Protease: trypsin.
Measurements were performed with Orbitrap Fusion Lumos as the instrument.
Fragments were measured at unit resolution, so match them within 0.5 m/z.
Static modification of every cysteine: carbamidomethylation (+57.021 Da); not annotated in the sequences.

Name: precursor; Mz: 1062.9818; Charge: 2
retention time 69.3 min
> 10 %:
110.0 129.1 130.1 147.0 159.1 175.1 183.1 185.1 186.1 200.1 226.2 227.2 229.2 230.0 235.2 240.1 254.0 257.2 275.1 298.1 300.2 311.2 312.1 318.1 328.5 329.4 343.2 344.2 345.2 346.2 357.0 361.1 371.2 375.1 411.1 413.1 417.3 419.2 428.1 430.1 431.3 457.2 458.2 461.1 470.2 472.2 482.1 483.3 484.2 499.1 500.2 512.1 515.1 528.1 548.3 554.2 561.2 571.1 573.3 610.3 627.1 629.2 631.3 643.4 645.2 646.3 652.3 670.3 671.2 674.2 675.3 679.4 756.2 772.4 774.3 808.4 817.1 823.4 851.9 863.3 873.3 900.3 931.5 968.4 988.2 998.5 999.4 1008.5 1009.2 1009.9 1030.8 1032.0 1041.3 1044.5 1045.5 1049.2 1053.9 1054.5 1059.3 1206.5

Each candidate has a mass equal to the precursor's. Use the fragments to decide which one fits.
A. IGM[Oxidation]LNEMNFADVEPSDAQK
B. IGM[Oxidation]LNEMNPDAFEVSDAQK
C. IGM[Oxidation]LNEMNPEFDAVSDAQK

Pick A, IGM[Oxidation]LNEMNFADVEPSDAQK. Match counts for b and y ions: 14 for A, 9 for B and 9 for C.

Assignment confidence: 99%
Matched peaks:
y1: 147.0
y2: 275.1
y3: 346.2
y4: 461.1
y5: 548.3
y6: 645.2
y7: 774.3
y8: 873.3
y11: 1206.5
b3: 318.1
b4: 431.3
b6: 674.2
y1-H2O: 129.1
y7-H2O: 756.2
b3-H2O: 300.2
b4-H2O: 413.1
b5-NH3: 528.1
parent-H2O(2+): 1053.9